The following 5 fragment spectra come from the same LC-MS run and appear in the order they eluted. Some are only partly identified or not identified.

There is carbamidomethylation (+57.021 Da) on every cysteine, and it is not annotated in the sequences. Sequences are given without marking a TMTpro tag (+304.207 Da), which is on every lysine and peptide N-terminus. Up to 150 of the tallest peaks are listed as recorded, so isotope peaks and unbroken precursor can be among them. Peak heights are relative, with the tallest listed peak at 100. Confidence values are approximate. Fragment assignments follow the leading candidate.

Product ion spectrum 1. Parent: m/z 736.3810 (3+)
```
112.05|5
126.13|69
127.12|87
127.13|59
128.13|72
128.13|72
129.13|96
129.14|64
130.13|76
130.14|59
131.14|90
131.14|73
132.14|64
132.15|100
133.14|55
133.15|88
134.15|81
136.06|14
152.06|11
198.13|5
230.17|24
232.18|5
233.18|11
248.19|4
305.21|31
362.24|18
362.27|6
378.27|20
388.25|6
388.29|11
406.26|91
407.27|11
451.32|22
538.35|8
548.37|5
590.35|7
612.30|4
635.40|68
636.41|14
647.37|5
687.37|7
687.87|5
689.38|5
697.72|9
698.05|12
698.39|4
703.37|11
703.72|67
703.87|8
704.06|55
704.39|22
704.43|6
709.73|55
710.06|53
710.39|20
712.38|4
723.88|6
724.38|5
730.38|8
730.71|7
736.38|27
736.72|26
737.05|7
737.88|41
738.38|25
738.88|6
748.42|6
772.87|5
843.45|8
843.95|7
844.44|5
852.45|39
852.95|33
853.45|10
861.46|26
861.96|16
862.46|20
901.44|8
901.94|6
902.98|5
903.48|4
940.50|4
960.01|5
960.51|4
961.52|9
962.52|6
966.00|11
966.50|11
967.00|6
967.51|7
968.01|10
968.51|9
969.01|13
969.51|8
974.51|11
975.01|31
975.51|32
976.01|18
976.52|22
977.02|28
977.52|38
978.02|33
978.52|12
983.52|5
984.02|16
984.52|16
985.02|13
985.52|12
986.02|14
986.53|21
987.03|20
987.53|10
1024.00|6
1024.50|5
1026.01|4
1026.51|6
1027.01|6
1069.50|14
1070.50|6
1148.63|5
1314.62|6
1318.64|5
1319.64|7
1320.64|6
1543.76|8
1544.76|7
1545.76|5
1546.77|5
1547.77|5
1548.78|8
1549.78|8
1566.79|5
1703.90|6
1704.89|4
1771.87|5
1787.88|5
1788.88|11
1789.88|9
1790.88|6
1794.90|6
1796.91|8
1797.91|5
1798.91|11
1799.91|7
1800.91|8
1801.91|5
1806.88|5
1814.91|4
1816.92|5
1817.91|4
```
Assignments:
  451.32 y1 +K
  538.35 y2 +S
  635.40 y3 +P
  901.44 y15²⁺
  406.26 b1 +T
  590.35 b3 +PS
  647.37 b4 +G
  748.42 b5 +T
  961.52 b7 +NV
  703.37 b12²⁺
  704.43 y4-H3PO4
  940.50 y5-H2O
  1148.63 y9-H3PO4
  1703.90 y15-H3PO4
  852.45 y15-H3PO4²⁺
  378.27 a1
  703.72 p-H3PO4³⁺
  736.38 p³⁺
  305.21 cleaved tag
  126.13 reporter ion
  127.12 reporter ion
  127.13 reporter ion
  128.13 reporter ion
  128.13 reporter ion
  129.13 reporter ion
  129.14 reporter ion
  130.13 reporter ion
  130.14 reporter ion
  131.14 reporter ion
  131.14 reporter ion
  132.14 reporter ion
  132.15 reporter ion
  133.14 reporter ion
  133.15 reporter ion
  134.15 reporter ion
  407.27 b1 isotope
  636.41 y3 isotope
  703.87 b12²⁺ isotope
  704.06 p-H3PO4³⁺ isotope
  704.39 p-H3PO4³⁺ 2nd isotope
  736.72 p³⁺ isotope
  737.05 p³⁺ 2nd isotope
  852.95 y15-H3PO4²⁺ isotope
  853.45 y15-H3PO4²⁺ 2nd isotope
  901.94 y15²⁺ isotope
  1704.89 y15-H3PO4 isotope
Call: TPSGTNVGSSGRS[Phospho]PSK
Chance of being right: 98%
Explained intensity: 61%
Bond coverage: 9 of 15
Measured neutral mass: 2206.121 Da
Termini: one end was not made by the enzyme

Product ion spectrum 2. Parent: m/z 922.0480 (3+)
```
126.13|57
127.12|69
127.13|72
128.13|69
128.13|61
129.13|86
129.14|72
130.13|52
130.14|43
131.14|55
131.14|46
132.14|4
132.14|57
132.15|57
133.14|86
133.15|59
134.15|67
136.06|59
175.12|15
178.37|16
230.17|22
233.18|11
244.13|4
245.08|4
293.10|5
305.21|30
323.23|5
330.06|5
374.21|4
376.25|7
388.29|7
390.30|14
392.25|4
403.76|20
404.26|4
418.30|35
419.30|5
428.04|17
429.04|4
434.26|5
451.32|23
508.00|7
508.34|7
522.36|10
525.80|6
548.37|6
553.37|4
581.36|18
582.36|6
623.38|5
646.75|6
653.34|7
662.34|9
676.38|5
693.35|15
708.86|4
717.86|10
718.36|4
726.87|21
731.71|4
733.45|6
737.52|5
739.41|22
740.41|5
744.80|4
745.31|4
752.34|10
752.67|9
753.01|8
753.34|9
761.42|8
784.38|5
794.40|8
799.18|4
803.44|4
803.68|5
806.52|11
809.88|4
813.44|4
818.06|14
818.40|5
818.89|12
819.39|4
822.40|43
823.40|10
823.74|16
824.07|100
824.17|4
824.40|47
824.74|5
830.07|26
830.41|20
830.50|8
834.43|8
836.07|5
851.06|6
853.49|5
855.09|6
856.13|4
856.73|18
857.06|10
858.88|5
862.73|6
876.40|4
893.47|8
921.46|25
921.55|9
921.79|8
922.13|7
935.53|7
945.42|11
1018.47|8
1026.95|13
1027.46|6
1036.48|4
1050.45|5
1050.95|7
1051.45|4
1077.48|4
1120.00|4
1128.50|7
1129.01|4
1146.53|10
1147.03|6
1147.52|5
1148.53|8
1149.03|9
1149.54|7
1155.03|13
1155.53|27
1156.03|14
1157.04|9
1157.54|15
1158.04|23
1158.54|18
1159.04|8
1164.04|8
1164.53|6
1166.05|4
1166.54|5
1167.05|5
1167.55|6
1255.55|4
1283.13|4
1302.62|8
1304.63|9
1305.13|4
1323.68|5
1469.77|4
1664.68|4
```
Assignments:
  175.12 y1 +R
  374.21 y3 +AQ
  806.52 y4 +K
  403.76 y4²⁺
  525.80 y6²⁺ +ED
  1323.68 y9 +GSE
  662.34 y9²⁺
  726.87 y10²⁺ +E
  784.38 y11²⁺ +D
  418.30 b1 +I
  581.36 b2 +Y
  653.34 y9-H2O²⁺
  717.86 y10-H2O²⁺
  818.89 y12-H3PO4²⁺
  858.88 y12-H2O²⁺
  876.40 y13-H3PO4²⁺
  390.30 a1
  553.37 a2
  305.21 cleaved tag
  126.13 reporter ion
  127.12 reporter ion
  127.13 reporter ion
  128.13 reporter ion
  128.13 reporter ion
  129.13 reporter ion
  129.14 reporter ion
  130.13 reporter ion
  130.14 reporter ion
  131.14 reporter ion
  131.14 reporter ion
  132.14 reporter ion
  132.14 reporter ion
  132.15 reporter ion
  133.14 reporter ion
  133.15 reporter ion
  134.15 reporter ion
  404.26 y4²⁺ isotope
  419.30 b1 isotope
  582.36 b2 isotope
  718.36 y10-H2O²⁺ isotope
  819.39 y12-H3PO4²⁺ isotope
Call: IYS[Phospho]S[Phospho]DS[Phospho]DEGSEEDKAQR
Chance of being right: 95%
Explained intensity: 53%
Bond coverage: 9 of 16
Measured neutral mass: 2763.122 Da

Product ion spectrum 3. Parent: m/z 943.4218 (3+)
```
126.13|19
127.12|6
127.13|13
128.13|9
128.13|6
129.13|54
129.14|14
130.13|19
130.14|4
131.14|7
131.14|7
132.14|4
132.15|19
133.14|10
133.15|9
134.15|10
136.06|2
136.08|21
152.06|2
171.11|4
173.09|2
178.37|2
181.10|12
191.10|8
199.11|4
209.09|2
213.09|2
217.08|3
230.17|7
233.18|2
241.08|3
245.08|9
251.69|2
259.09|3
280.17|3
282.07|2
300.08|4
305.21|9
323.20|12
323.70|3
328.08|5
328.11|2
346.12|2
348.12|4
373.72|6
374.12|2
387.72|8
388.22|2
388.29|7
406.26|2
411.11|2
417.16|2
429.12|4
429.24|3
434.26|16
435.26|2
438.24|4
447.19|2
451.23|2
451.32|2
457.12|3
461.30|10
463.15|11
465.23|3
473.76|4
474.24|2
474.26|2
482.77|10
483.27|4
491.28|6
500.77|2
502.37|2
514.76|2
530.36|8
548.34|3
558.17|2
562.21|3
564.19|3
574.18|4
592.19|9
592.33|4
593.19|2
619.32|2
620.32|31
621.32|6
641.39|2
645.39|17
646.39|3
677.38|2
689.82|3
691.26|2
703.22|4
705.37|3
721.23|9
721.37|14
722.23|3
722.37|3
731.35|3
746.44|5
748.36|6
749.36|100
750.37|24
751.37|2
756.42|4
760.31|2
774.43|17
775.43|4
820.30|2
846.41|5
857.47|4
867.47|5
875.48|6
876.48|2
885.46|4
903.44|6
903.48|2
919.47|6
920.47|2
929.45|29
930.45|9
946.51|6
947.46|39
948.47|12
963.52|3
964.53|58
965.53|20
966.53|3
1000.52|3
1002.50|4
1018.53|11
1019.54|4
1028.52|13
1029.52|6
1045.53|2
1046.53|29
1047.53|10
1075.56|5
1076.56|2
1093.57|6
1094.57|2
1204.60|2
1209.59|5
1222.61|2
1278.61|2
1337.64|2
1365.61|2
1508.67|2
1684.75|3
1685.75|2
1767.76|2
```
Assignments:
  191.10 y2 +TA
  867.47 y5 +KDE
  964.53 y6 +P
  482.77 y6²⁺
  1093.57 y7 +E
  1222.61 y8 +E
  1337.64 y9 +D
  434.26 b1 +E
  491.28 b2 +G
  620.32 b3 +E
  749.36 b4 +E
  846.41 b5 +P
  947.46 b6 +T
  1046.53 b7 +V
  1209.59 b8 +Y
  173.09 y2-H2O
  417.16 y4-H2O
  946.51 y6-H2O
  473.76 y6-H2O²⁺
  1075.56 y7-H2O
  1204.60 y8-H2O
  1684.75 y12-H3PO4
  731.35 b4-H2O
  929.45 b6-H2O
  1028.52 b7-H2O
  1278.61 b9-H3PO4
  1508.67 b11-H3PO4
  406.26 a1
  592.33 a3
  721.37 a4
  919.47 a6
  1018.53 a7
  171.11 internal PT-CO
  181.10 internal PT-H2O
  199.11 internal PT
  217.08 internal DE-CO
  241.08 internal EE-H2O
  245.08 internal DE
  259.09 internal EE
  328.11 internal DET-H2O
  346.12 internal DET
  374.12 internal DEE
  502.37 internal PK-CO
  530.36 internal PK
  548.34 internal KD
  645.39 internal PKD
  677.38 internal KDE
  774.43 internal EPKD
  875.48 internal PKDET
  136.08 imm(Y)
  305.21 cleaved tag
  126.13 reporter ion
  127.12 reporter ion
  127.13 reporter ion
  128.13 reporter ion
  128.13 reporter ion
  129.13 reporter ion
  129.14 reporter ion
  130.13 reporter ion
  130.14 reporter ion
  131.14 reporter ion
  131.14 reporter ion
  132.14 reporter ion
  132.15 reporter ion
  133.14 reporter ion
  133.15 reporter ion
  134.15 reporter ion
  435.26 b1 isotope
  474.26 y6-H2O²⁺ isotope
  483.27 y6²⁺ isotope
  621.32 b3 isotope
  646.39 internal PKD isotope
  722.37 a4 isotope
  750.37 b4 isotope
  751.37 b4 2nd isotope
  775.43 internal EPKD isotope
  876.48 internal PKDET isotope
  920.47 a6 isotope
  930.45 b6-H2O isotope
  948.47 b6 isotope
  965.53 y6 isotope
  966.53 y6 2nd isotope
  1019.54 a7 isotope
  1029.52 b7-H2O isotope
  1047.53 b7 isotope
  1076.56 y7-H2O isotope
  1094.57 y7 isotope
  1685.75 y12-H3PO4 isotope
Call: EGEEPTVYS[Phospho]DDEEPKDETA
Chance of being right: 99%
Explained intensity: 80%
Bond coverage: 14 of 18
Measured neutral mass: 2827.244 Da
Termini: one end was not made by the enzyme

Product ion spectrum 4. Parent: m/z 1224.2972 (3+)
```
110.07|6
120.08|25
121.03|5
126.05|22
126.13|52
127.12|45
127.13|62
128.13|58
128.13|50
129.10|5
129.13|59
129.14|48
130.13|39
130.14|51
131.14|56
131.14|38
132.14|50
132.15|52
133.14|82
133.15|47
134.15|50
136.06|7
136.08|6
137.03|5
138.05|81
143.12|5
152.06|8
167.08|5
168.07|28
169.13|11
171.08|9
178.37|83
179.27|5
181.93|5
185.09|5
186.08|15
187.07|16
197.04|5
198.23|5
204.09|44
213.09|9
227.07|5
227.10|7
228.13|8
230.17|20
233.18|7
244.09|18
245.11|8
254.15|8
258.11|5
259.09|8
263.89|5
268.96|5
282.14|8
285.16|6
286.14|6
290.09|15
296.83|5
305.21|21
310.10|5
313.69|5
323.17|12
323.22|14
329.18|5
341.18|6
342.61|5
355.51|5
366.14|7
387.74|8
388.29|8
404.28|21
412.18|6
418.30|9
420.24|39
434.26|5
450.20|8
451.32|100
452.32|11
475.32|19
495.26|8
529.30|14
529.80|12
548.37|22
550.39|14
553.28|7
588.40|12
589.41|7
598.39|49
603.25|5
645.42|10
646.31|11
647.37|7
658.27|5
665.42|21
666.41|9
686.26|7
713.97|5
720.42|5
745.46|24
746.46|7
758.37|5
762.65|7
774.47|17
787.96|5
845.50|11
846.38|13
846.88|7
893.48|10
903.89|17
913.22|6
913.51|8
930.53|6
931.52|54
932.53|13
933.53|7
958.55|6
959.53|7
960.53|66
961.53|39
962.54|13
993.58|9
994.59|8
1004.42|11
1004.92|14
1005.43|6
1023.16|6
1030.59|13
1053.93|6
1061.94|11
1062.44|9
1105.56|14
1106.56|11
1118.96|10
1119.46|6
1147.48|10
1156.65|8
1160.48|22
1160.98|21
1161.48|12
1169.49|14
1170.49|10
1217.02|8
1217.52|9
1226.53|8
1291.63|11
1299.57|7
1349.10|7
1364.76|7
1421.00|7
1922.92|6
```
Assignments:
  451.32 y1 +K
  550.39 y2 +V
  665.42 y3 +D
  993.58 y6 +SQL
  1364.76 y9 +EEL
  404.28 b1 +V
  475.32 b2 +A
  588.40 b3 +L
  645.42 b4 +G
  774.47 b5 +E
  845.50 b6 +A
  960.53 b7 +D
  1156.65 b9 +PV
  254.15 internal PVG
  258.11 internal GEA
  329.18 internal LSQ
  341.18 internal PVGS
  412.18 internal PGQE
  305.21 cleaved tag
  126.13 reporter ion
  127.12 reporter ion
  127.13 reporter ion
  128.13 reporter ion
  128.13 reporter ion
  129.13 reporter ion
  129.14 reporter ion
  130.13 reporter ion
  130.14 reporter ion
  131.14 reporter ion
  131.14 reporter ion
  132.14 reporter ion
  132.15 reporter ion
  133.14 reporter ion
  133.15 reporter ion
  134.15 reporter ion
  452.32 y1 isotope
  589.41 b3 isotope
  666.41 y3 isotope
  961.53 b7 isotope
  962.54 b7 2nd isotope
  994.59 y6 isotope
Call: VALGEADPVGSMIVVDS[Phospho]PGQEELSQLDVK
Chance of being right: 60%
Other possibilities: VALGEADPVGS[Phospho]MIVVDSPGQEELSQLDVK (30%)
Measured neutral mass: 3669.870 Da

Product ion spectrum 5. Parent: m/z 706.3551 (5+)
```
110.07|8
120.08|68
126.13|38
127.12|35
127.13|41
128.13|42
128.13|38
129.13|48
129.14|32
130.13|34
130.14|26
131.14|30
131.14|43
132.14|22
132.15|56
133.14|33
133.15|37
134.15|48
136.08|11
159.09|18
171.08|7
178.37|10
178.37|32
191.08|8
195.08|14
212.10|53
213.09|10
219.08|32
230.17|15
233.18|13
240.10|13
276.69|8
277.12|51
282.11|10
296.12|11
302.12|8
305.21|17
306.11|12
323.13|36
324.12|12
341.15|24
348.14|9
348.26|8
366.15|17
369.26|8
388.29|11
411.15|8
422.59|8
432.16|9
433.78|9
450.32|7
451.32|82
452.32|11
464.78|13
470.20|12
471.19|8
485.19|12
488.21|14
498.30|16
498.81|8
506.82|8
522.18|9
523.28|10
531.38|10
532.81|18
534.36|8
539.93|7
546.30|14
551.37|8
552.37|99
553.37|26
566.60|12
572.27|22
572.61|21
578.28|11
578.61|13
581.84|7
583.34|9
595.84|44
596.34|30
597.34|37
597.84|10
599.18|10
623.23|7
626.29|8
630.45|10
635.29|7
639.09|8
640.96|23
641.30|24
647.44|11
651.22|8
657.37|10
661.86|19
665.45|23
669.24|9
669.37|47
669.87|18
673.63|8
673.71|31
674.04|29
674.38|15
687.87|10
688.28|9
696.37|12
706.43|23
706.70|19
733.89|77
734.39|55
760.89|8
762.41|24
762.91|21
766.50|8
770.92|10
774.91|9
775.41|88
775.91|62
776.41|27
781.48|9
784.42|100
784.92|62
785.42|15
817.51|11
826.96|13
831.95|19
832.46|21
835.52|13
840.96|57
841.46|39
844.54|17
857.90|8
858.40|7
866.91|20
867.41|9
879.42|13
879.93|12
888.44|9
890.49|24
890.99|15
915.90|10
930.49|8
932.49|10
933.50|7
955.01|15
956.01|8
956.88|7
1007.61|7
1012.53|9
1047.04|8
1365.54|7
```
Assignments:
  451.32 y1 +K
  552.37 y2 +T
  276.69 y2²⁺
  665.45 y3 +L
  766.50 y4 +T
  546.30 b7²⁺
  595.84 b8²⁺ +V
  669.37 b9²⁺ +F
  733.89 b10²⁺ +E
  784.42 b11²⁺ +T
  840.96 b12²⁺ +L
  890.49 b13²⁺ +V
  955.01 b14²⁺ +E
  1012.53 b15²⁺ +D
  534.36 y2-H2O
  647.44 y3-H2O
  835.52 y5-H3PO4
  775.41 b11-H2O²⁺
  831.95 b12-H2O²⁺
  1047.04 b16-H2O²⁺
  277.12 internal FE
  485.19 internal PEEE
  120.08 imm(F)
  305.21 cleaved tag
  126.13 reporter ion
  127.12 reporter ion
  127.13 reporter ion
  128.13 reporter ion
  128.13 reporter ion
  129.13 reporter ion
  129.14 reporter ion
  130.13 reporter ion
  130.14 reporter ion
  131.14 reporter ion
  131.14 reporter ion
  132.14 reporter ion
  132.15 reporter ion
  133.14 reporter ion
  133.15 reporter ion
  134.15 reporter ion
  452.32 y1 isotope
  553.37 y2 isotope
  596.34 b8²⁺ isotope
  669.87 b9²⁺ isotope
  734.39 b10²⁺ isotope
  775.91 b11-H2O²⁺ isotope
  776.41 b11-H2O²⁺ 2nd isotope
  784.92 b11²⁺ isotope
  785.42 b11²⁺ 2nd isotope
  832.46 b12-H2O²⁺ isotope
  841.46 b12²⁺ isotope
  890.99 b13²⁺ isotope
Call: SLDRVESVFETLVEDSPEEES[Phospho]TLTK
Chance of being right: 85%
Other possibilities: SLDRVESVFETLVEDS[Phospho]PEEESTLTK (15%)
Explained intensity: 59%
Bond coverage: 13 of 24
Measured neutral mass: 3526.739 Da
Termini: one end was not made by the enzyme

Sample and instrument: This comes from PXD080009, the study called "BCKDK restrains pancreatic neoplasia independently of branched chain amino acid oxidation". The specimen is from Mus musculus. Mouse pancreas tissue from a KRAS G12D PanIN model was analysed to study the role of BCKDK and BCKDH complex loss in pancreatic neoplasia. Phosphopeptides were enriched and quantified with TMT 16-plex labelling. Experimental condition: material: pancreas tissue; extract: phosphopeptide enrichment (Fe-NTA). Protease: trypsin. Acquisition: HCD on Orbitrap Fusion Lumos.